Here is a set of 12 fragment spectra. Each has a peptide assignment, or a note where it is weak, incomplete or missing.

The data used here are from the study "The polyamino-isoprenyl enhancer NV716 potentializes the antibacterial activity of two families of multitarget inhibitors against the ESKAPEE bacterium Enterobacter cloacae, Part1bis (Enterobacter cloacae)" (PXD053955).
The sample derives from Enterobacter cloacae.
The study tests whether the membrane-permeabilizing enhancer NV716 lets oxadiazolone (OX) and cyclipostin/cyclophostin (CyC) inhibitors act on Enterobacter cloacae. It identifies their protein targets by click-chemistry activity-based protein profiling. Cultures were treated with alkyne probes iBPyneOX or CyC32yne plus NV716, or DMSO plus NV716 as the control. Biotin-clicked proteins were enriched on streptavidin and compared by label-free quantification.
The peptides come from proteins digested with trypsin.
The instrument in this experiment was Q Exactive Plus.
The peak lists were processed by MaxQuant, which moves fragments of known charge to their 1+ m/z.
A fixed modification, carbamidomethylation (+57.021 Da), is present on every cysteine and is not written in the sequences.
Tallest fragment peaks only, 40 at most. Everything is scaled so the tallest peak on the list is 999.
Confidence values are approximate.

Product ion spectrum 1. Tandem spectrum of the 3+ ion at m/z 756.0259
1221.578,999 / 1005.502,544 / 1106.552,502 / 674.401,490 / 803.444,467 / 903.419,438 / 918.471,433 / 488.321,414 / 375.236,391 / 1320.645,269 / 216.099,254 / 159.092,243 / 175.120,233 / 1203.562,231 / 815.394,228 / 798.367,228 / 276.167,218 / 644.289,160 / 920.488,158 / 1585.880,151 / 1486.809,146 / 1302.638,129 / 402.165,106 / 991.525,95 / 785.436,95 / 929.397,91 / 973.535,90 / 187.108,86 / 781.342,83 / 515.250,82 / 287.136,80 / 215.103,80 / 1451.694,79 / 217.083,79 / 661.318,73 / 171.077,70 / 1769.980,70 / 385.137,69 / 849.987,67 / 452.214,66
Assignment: TNADLEK(+43.01)MVDTSDEWIVTR
ID confidence: 0.90
Lower-ranked matches: none found
Mods: carbamylation on K7; Intensity explained: 82%; Order not fixed by the main ion series: T1-N2
Peak assignments:
| m/z | ion |
|---|---|
| 175.120 | y1 |
| 276.167 | y2 |
| 375.236 | y3 |
| 488.321 | y4 |
| 674.401 | y5 |
| 803.444 | y6 |
| 918.471 | y7 |
| 1005.502 | y8 |
| 1106.552 | y9 |
| 1221.578 | y10 |
| 1320.645 | y11 |
| 1451.694 | y12 |
| 216.099 | b2 |
| 287.136 | b3 |
| 402.165 | b4 |
| 515.250 | b5 |
| 644.289 | b6 |
| 815.394 | b7 |
| 785.436 | y6-H2O |
| 1203.562 | y10-H2O |
| 1302.638 | y11-H2O |
| 385.137 | b4-NH3 |
| 798.367 | b7-NH3 |
| 187.108 | int VD-CO |
| 215.103 | int VD |
| 217.083 | int DT |
| 159.092 | imm(W) |

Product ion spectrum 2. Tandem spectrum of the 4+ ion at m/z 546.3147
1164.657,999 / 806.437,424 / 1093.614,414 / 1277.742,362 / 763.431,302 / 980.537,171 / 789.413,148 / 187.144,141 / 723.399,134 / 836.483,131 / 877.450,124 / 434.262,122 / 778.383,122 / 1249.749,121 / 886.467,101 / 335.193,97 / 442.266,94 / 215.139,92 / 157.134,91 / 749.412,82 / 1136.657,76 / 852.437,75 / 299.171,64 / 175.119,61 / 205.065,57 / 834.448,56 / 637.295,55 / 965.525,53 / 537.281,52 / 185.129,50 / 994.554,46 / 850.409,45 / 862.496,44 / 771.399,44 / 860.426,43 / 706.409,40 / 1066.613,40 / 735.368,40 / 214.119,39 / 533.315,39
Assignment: ALKEPARPMVAIVGGSK(+43.01)VSTK
ID confidence: 0.90
Lower-ranked matches: none found
Mods: carbamylation on K17; Intensity explained: 60%; Order not fixed by the main ion series: A1-L2, K3-E4, P5-M9, G15-K17, S19-K21
Peak assignments:
| m/z | ion |
|---|---|
| 335.193 | y3 |
| 434.262 | y4 |
| 749.412 | y7 |
| 806.437 | y8 |
| 185.129 | b2 |
| 442.266 | b4 |
| 994.554 | b9 |
| 1093.614 | b10 |
| 1164.657 | b11 |
| 1277.742 | b12 |
| 789.413 | y8-NH3 |
| 157.134 | a2 |
| 1136.657 | a11 |
| 1249.749 | a12 |
| 214.119 | int VGG |

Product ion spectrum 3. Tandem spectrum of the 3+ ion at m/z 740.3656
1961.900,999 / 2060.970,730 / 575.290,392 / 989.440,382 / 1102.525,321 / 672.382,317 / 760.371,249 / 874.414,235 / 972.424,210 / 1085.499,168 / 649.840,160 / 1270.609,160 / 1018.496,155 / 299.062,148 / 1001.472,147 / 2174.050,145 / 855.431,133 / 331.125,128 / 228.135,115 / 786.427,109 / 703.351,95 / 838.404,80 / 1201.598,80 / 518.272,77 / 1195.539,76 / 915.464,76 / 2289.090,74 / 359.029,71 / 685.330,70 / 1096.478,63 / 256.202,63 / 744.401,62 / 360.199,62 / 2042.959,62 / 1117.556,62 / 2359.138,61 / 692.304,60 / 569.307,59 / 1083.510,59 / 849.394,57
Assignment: NLNQVDK(+43.01)YVLDNGQGGTGQR
ID confidence: 0.90
Lower-ranked matches: none found
Mods: carbamylation on K7; Intensity explained: 42%; Order not fixed by the main ion series: N1-L2, N3-V5, D6-K7, G16-T17, G18-R20
Peak assignments:
| m/z | ion |
|---|---|
| 360.199 | y3 |
| 518.272 | y5 |
| 575.290 | y6 |
| 703.351 | y7 |
| 760.371 | y8 |
| 874.414 | y9 |
| 989.440 | y10 |
| 1102.525 | y11 |
| 1201.598 | y12 |
| 228.135 | b2 |
| 569.307 | b5 |
| 855.431 | b7 |
| 1018.496 | b8 |
| 1117.556 | b9 |
| 1085.499 | y11-NH3 |
| 838.404 | b7-NH3 |
| 1001.472 | b8-NH3 |

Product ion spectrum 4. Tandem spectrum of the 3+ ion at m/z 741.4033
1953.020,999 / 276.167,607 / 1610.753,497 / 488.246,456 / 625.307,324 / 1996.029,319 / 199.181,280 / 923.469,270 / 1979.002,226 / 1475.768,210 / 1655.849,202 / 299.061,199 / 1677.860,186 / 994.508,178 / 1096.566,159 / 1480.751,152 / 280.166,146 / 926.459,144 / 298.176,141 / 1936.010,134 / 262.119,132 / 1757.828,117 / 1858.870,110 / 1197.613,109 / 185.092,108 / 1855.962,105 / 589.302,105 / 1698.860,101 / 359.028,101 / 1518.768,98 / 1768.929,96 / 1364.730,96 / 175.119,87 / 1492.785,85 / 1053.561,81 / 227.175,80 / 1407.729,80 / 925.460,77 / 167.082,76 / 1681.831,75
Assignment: unidentified

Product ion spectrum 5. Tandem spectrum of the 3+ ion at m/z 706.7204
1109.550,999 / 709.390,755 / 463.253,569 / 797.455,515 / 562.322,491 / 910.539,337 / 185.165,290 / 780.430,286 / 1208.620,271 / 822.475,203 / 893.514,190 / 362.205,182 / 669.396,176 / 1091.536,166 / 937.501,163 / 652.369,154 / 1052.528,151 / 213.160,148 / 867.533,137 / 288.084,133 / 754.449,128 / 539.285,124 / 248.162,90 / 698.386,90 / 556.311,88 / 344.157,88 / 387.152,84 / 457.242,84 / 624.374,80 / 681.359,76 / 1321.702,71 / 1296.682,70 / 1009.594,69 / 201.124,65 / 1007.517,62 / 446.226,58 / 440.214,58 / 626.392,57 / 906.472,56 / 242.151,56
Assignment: VLGDK(+43.01)IQLVGDDLFVTNTK
ID confidence: 0.85
Lower-ranked matches: something else [0.15]
Mods: carbamylation on K5; Intensity explained: 90%; Order not fixed by the main ion series: V1-L2, G3-K5, T18-K19
Peak assignments:
| m/z | ion |
|---|---|
| 248.162 | y2 |
| 362.205 | y3 |
| 463.253 | y4 |
| 562.322 | y5 |
| 709.390 | y6 |
| 822.475 | y7 |
| 937.501 | y8 |
| 1052.528 | y9 |
| 1109.550 | y10 |
| 1208.620 | y11 |
| 1321.702 | y12 |
| 213.160 | b2 |
| 556.311 | b5 |
| 669.396 | b6 |
| 797.455 | b7 |
| 910.539 | b8 |
| 1296.682 | b12 |
| 446.226 | y4-NH3 |
| 1091.536 | y10-H2O |
| 539.285 | b5-NH3 |
| 652.369 | b6-NH3 |
| 780.430 | b7-NH3 |
| 893.514 | b8-NH3 |
| 185.165 | a2 |
| 201.124 | int VT |
| 242.151 | int IQ |
| 288.084 | int GDD |
| 344.157 | int GDK(+43.01) |
| 387.152 | int VGDD |
| 457.242 | int LGDK(+43.01) |

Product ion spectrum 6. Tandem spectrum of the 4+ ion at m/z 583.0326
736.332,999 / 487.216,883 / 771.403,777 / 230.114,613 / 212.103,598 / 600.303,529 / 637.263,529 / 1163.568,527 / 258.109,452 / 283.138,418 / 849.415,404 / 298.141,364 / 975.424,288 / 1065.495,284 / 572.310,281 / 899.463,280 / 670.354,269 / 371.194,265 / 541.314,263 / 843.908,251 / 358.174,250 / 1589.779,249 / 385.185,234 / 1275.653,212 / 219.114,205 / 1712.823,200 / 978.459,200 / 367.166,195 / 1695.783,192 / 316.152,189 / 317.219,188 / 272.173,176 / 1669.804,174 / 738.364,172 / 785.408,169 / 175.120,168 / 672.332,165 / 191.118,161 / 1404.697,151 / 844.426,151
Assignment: not identified

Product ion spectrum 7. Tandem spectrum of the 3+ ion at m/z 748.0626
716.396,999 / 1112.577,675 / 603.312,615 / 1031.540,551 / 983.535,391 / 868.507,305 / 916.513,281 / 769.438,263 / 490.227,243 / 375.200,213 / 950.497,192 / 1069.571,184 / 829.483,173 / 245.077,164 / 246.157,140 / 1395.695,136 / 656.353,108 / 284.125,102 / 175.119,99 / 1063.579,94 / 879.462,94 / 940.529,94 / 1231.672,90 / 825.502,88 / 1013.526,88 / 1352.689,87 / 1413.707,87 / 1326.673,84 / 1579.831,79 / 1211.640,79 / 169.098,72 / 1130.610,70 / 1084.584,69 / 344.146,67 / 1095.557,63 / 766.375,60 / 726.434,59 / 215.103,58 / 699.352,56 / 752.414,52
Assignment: K(+43.01)LHYALVDEVDSILIDEAR
ID confidence: 0.90
Lower-ranked matches: none found
Mods: carbamylation on K1; Intensity explained: 82%; Order not fixed by the main ion series: K1-A5
Peak assignments:
| m/z | ion |
|---|---|
| 175.119 | y1 |
| 246.157 | y2 |
| 375.200 | y3 |
| 490.227 | y4 |
| 603.312 | y5 |
| 716.396 | y6 |
| 829.483 | y7 |
| 916.513 | y8 |
| 1031.540 | y9 |
| 1130.610 | y10 |
| 656.353 | b5 |
| 769.438 | b6 |
| 868.507 | b7 |
| 983.535 | b8 |
| 1112.577 | b9 |
| 1211.640 | b10 |
| 1326.673 | b11 |
| 1413.707 | b12 |
| 1013.526 | y9-H2O |
| 752.414 | b6-NH3 |
| 1095.557 | b9-NH3 |
| 1395.695 | b12-H2O |
| 1084.584 | a9 |
| 215.103 | int VD |
| 245.077 | int DE |
| 344.146 | int VDE |

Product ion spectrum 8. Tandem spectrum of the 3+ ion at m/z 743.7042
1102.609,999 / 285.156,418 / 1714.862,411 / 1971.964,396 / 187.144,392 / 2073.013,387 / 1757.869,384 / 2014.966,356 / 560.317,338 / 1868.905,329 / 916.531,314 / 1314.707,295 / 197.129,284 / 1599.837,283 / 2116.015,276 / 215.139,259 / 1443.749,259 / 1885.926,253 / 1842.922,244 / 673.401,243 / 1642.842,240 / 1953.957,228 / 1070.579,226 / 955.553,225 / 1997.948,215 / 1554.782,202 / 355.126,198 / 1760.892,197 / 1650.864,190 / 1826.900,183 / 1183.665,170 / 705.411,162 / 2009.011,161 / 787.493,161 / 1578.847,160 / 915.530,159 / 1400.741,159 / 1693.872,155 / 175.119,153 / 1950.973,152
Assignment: ITEQDAQEMIDHLVM(+15.99)K(+43.01)LR
ID confidence: 0.85
Lower-ranked matches: something else [0.15]
Mods: oxidation on M15 and carbamylation on K16; Intensity explained: 48%; Order not fixed by the main ion series: A6-Q7, H12-L13, V14-L17
Peak assignments:
| m/z | ion |
|---|---|
| 175.119 | y1 |
| 705.411 | y5 |
| 955.553 | y7 |
| 1070.579 | y8 |
| 1183.665 | y9 |
| 1314.707 | y10 |
| 1443.749 | y11 |
| 1642.842 | y13 |
| 1757.869 | y14 |
| 1885.926 | y15 |
| 2014.966 | y16 |
| 2116.015 | y17 |
| 215.139 | b2 |
| 1554.782 | y12-NH3 |
| 1578.847 | y13-CH4SO |
| 1693.872 | y14-CH4SO |
| 1868.905 | y15-NH3 |
| 1950.973 | y16-CH4SO |
| 1997.948 | y16-NH3 |
| 197.129 | b2-H2O |
| 187.144 | a2 |

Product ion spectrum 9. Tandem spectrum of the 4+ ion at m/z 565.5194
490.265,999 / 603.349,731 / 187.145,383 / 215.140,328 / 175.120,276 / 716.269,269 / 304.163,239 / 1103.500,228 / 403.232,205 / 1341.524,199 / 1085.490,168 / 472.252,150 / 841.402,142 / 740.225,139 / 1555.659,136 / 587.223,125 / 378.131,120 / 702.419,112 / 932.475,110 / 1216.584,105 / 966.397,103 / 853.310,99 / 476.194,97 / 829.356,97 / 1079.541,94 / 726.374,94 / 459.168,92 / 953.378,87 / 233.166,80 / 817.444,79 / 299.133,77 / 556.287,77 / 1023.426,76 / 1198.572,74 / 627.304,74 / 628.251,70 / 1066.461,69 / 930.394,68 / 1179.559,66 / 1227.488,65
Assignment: LTPSNCQELLFDDVLSVER + an aluminium ion in place of three protons (+23.958 Da) (site open)
ID confidence: 0.90
Lower-ranked matches: none found
Peak assignments:
| m/z | ion |
|---|---|
| 175.120 | y1 |
| 304.163 | y2 |
| 403.232 | y3 |
| 490.265 | y4 |
| 603.349 | y5 |
| 702.419 | y6 |
| 841.402 | y7 |
| 1103.500 | y9 |
| 1216.584 | y10 |
| 215.140 | b2 |
| 930.394 | b8 |
| 472.252 | y4-H2O |
| 1085.490 | y9-H2O |
| 1198.572 | y10-H2O |
| 187.145 | a2 |
| 459.168 | int PSNC |
| 587.223 | int PSNCQ |
| 716.269 | int PSNCQE |

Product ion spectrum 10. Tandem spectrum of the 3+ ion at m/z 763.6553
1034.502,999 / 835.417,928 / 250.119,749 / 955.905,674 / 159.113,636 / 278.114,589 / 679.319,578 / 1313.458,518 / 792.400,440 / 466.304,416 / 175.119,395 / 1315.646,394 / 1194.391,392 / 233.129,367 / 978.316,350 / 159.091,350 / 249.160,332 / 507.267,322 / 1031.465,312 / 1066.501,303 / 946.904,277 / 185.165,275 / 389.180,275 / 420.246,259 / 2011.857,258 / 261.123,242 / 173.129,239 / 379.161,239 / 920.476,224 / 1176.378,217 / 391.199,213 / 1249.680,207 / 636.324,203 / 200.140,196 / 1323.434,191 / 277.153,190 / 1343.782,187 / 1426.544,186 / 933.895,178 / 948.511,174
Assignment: NYTPYEGDESFLAGATDATTK, carrying a calcium ion in place of two protons (+37.947 Da) at an undetermined site
ID confidence: 0.40
Lower-ranked matches: something else [0.60]
Peak assignments:
| m/z | ion |
|---|---|
| 420.246 | y4 |
| 636.324 | y6 |
| 835.417 | y9 |
| 955.905 | y18++ |
| 2011.857 | y19 |
| 278.114 | b2 |
| 379.161 | b3 |
| 978.316 | b8 |
| 1194.391 | b10 |
| 946.904 | y18-H2O++ |
| 1176.378 | b10-H2O |
| 250.119 | a2 |

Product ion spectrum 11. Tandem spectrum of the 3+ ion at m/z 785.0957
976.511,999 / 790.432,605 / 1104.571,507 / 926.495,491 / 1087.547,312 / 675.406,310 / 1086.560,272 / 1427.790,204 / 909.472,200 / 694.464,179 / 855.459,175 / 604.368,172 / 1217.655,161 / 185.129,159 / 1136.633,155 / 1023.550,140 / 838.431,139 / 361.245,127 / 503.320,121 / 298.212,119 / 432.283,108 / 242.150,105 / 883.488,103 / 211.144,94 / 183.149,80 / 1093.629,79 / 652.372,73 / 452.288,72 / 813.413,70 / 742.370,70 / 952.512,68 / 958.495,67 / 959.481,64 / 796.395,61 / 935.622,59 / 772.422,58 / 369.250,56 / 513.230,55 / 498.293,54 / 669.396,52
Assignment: AILAEK(+43.01)ADAPLIQWDATAATLK
ID confidence: 0.90
Lower-ranked matches: none found
Mods: carbamylation on K6; Intensity explained: 89%; Order not fixed by the main ion series: A1-I2, A7-D8, T20-K22
Peak assignments:
| m/z | ion |
|---|---|
| 361.245 | y3 |
| 432.283 | y4 |
| 503.320 | y5 |
| 604.368 | y6 |
| 675.406 | y7 |
| 790.432 | y8 |
| 976.511 | y9 |
| 1104.571 | y10 |
| 1217.655 | y11 |
| 1427.790 | y13 |
| 185.129 | b2 |
| 298.212 | b3 |
| 369.250 | b4 |
| 498.293 | b5 |
| 669.396 | b6 |
| 855.459 | b8 |
| 926.495 | b9 |
| 1023.550 | b10 |
| 1136.633 | b11 |
| 772.422 | y8-H2O |
| 958.495 | y9-H2O |
| 959.481 | y9-NH3 |
| 1086.560 | y10-H2O |
| 1087.547 | y10-NH3 |
| 652.372 | b6-NH3 |
| 838.431 | b8-NH3 |
| 909.472 | b9-NH3 |
| 183.149 | int PL-CO |
| 211.144 | int PL |
| 242.150 | int IQ |
| 452.288 | int PLIQ |

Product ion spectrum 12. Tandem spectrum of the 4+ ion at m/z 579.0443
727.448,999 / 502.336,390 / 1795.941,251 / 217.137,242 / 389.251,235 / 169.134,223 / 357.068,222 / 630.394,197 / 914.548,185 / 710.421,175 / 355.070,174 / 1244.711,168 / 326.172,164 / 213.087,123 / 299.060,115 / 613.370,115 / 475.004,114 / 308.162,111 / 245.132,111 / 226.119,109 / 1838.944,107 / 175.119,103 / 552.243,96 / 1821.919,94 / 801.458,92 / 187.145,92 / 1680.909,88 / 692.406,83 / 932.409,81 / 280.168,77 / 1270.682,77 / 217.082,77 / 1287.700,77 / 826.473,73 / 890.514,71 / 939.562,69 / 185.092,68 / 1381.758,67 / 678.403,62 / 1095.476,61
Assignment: no reliable match